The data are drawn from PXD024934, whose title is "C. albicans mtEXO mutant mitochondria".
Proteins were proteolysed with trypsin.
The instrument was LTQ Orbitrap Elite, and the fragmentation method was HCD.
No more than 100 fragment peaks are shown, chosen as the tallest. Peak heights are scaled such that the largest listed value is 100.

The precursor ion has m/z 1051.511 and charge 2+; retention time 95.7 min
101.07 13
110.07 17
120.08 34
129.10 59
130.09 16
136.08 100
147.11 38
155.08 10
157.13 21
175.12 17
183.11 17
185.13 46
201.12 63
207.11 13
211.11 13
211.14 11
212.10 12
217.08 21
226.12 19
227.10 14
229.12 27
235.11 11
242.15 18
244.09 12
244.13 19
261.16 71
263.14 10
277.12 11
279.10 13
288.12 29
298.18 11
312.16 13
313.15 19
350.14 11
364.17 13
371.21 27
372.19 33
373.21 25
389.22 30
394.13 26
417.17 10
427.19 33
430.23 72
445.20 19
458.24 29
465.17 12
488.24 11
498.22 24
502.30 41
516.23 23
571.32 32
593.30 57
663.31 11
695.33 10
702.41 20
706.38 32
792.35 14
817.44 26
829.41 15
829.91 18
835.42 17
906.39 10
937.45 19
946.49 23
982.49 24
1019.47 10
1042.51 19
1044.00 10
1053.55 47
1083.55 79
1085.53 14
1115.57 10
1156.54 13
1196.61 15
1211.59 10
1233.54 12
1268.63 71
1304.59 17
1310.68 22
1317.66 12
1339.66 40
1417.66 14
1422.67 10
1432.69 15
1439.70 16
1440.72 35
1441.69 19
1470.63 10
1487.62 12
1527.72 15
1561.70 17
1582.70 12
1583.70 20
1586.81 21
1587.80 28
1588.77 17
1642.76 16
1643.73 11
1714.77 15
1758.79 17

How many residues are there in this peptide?
It has 18 residues.

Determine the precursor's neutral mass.
It is 2101.007 Da, since (m/z − 1.00728) × 2 gives that value.

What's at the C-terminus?
The residue is lysine (K).

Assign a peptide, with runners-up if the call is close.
{"EVTDAFENLHEDSILQNK": "99%"}

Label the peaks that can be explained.
- 147.11: y1
- 261.16: y2
- 389.22: y3
- 502.30: y4
- 702.41: y6
- 817.44: y7
- 946.49: y8
- 1083.55: y9
- 1196.61: y10
- 1310.68: y11
- 1439.70: y12
- 1586.81: y13
- 829.41: y14(2+)
- 937.45: y16(2+)
- 229.12: b2
- 445.20: b4
- 516.23: b5
- 663.31: b6
- 792.35: b7
- 906.39: b8
- 1019.47: b9
- 1156.54: b10
- 1487.62: b13
- 129.10: y1-18
- 130.09: y1-17
- 244.13: y2-17
- 371.21: y3-18
- 372.19: y3-17
- 1422.67: y12-17
- 211.11: b2-18
- 312.16: b3-18
- 427.19: b4-18
- 498.22: b5-18
- 1470.63: b13-17
- 1582.70: b14-18
- 1583.70: b14-17
- 201.12: a2
- 488.24: a5
- 1042.51: parent-18(2+)
- 288.12: int(TDA)
- 101.07: Imm-Q
- 110.07: Imm-H
- 120.08: Imm-F
- 829.91: y14(2+) 13C

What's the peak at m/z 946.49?
m/z 946.49 is labelled y8, which refers to the last 8 residues (EDSILQNK), charge 1+.

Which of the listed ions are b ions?
b2, b4, b5, b6, b7, b8, b9, b10 and b13.

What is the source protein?
Dodecenoyl-CoA isomerase (ECI1, Q5A318), residues 241 to 258.